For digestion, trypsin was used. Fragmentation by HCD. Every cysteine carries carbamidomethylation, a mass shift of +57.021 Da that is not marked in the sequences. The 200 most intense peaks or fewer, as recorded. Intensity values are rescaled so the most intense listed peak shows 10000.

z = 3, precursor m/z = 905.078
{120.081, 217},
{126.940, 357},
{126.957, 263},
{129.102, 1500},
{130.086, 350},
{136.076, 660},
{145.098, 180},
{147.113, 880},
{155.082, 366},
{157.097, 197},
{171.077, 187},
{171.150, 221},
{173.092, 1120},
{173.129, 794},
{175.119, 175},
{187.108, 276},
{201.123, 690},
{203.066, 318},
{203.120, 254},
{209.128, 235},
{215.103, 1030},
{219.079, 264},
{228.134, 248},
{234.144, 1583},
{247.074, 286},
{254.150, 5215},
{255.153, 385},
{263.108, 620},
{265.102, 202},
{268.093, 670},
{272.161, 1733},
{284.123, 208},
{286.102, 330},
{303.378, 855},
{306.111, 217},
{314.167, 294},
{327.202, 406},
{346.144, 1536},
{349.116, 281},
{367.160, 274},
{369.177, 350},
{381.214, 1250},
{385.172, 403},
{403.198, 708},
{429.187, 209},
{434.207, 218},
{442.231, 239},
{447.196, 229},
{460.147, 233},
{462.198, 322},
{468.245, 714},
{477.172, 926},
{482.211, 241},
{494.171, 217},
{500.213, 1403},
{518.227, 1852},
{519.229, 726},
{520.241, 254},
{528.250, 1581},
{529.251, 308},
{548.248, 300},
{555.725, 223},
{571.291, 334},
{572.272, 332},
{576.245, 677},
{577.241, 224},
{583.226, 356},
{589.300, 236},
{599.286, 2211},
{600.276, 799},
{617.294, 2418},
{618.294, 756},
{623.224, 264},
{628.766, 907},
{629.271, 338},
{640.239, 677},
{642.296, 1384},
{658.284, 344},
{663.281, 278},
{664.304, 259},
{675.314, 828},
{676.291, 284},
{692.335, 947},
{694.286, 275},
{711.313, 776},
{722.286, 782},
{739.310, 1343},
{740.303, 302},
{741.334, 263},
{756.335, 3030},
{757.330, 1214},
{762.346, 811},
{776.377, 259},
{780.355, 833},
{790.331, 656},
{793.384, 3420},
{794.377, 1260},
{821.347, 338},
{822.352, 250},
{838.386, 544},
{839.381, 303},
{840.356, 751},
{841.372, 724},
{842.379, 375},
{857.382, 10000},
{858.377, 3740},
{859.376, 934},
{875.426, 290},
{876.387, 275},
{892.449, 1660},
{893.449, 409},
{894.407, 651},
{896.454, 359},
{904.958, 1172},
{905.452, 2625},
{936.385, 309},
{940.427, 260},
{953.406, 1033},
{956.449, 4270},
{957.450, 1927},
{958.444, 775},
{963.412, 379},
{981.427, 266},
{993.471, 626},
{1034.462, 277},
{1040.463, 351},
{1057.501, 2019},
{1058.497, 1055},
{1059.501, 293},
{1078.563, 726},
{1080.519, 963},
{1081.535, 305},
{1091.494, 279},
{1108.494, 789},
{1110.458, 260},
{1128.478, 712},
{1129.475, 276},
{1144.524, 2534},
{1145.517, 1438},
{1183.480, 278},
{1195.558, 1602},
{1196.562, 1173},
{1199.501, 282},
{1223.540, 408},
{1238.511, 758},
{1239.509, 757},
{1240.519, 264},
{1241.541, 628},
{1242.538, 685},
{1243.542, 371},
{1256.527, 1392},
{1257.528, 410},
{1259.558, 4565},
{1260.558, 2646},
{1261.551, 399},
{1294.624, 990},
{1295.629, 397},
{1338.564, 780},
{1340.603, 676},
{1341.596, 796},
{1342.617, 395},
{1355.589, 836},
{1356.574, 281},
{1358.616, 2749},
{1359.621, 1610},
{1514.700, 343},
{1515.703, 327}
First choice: ATVMDVYNSM[Oxidation]AGVVDSTVTNNM[Oxidation]FSK
Estimated probability: 99%
Modified residues: oxidation on M10 and oxidation on M22
Formula: C113H181N29O42S3
Theoretical neutral mass: 2712.2081 Da
Explained intensity: 71%
Backbone bonds with an ion: 23 of 24
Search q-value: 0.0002
Observed mass: 2712.212 Da
Peak annotations: immonium F (120.081); y1-H2O (129.102); y1-NH3 (130.086); immonium Y (136.076); a2 (145.098); y1 (147.113); b2-H2O (155.082); GV internal (157.097); b2 (173.092); TV-CO internal (173.129); DV-CO internal (187.108); TV internal (201.123); DS internal (203.066); DV internal (215.103); M[Oxidation]A internal (219.079); AGV internal (228.134); y2 (234.144); MD internal (247.074); b3-H2O (254.150); b3-H2O M+1 (255.153); b3 (272.161); SM[Oxidation]A internal (306.111); AGVV internal (327.202); VMD internal (346.144); NSM[Oxidation] internal (349.116); y3 (381.214); b4 (403.198); y7^2 (429.187); TNNM[Oxidation] internal (477.172); b5-H2O (500.213); b5 (518.227); b5 M+1 (519.229); y9-H2O^2 (520.241); y4 (528.250); y4 M+1 (529.251); a6 (589.300); b6-H2O (599.286); b6 (617.294); b6 M+1 (618.294); y5 (642.296); y6-CH4SO (692.335); y6-NH3 (739.310); y6 (756.335); b7-H2O (762.346); b7 (780.355); y15^2 (793.384); y7-NH3 (840.356); y7 (857.382); b8-H2O (876.387); y8-CH4SO (892.449); y8-CH4SO M+1 (893.449); b8 (894.407); y8 (956.449); y8 M+1 (957.450); b9-H2O (963.412); b9 (981.427); y9-NH3 (1040.463); y9 (1057.501); y9 M+1 (1058.497); y9 M+2 (1059.501); b10-H2O (1110.458); b10 (1128.478); b10 M+1 (1129.475); y10 (1144.524); y10 M+1 (1145.517); y11-CH4SO (1195.558); y11-CH4SO M+1 (1196.562); b11 (1199.501); b12-H2O (1238.511); b12-H2O M+1 (1239.509); b12-H2O M+2 (1240.519); y11-H2O (1241.541); y11-NH3 (1242.538); y11-NH3 M+1 (1243.542); b12 (1256.527); b12 M+1 (1257.528); y11 (1259.558); y11 M+1 (1260.558); y11 M+2 (1261.551); y12-CH4SO (1294.624); y12-CH4SO M+1 (1295.629); b13-NH3 (1338.564); y12-H2O (1340.603); y12-NH3 (1341.596); b13 (1355.589); y12 (1358.616); y12 M+1 (1359.621); y14 (1514.700); y14 M+1 (1515.703)